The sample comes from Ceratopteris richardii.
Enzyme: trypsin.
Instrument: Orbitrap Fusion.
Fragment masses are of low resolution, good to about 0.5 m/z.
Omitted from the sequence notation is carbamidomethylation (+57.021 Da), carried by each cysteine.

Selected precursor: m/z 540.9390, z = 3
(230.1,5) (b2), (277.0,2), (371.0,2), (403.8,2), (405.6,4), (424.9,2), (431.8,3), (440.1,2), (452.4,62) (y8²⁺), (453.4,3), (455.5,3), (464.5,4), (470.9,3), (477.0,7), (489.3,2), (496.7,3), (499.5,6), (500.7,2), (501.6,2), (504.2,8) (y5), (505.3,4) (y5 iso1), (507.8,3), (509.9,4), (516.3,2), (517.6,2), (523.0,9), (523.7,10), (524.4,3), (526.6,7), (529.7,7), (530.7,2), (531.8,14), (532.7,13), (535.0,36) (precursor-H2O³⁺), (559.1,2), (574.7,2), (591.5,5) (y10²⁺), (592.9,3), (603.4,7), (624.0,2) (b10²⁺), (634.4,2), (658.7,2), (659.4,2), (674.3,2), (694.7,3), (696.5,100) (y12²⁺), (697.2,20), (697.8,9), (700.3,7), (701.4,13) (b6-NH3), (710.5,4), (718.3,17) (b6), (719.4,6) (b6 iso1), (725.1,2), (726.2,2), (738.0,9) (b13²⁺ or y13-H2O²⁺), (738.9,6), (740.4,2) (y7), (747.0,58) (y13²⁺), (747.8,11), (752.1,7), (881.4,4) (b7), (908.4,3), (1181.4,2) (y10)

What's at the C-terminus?
Residue: lysine (K).

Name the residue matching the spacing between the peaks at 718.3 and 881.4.
The separation is 163.1, consistent with tyrosine (Y) at residue mass 163.1.

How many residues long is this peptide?
The peptide has 14 residues.

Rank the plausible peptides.
KTPLYDYHVENGGK (0.99)

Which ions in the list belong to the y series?
y5, y7, y8, y10, y12 and y13.